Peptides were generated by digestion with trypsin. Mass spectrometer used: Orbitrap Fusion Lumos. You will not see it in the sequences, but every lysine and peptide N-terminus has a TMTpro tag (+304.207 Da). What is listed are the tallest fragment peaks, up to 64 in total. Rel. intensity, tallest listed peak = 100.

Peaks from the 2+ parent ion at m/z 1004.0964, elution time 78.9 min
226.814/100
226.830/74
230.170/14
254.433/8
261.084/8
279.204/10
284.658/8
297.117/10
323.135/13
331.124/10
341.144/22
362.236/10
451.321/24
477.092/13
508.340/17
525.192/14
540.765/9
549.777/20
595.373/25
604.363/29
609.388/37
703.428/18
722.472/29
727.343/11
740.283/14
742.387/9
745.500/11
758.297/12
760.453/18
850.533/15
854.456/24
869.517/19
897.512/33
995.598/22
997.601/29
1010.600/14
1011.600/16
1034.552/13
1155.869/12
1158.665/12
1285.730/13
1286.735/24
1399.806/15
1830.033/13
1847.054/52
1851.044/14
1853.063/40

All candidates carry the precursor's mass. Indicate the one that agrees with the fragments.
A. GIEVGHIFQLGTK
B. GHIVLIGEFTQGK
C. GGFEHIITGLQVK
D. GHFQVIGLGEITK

Which one? A, GIEVGHIFQLGTK.

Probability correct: 0.98
Annotation: y1 (451.32) | y3 (609.39) | y4 (722.47) | y5 (850.53) | y6 (997.60) | b1 (362.24) | b3 (604.36) | b4 (703.43) | b5 (760.45) | b6 (897.51) | b7 (1010.60) | b9 (1285.73) | a6 (869.52) | b7 isotope (1011.60)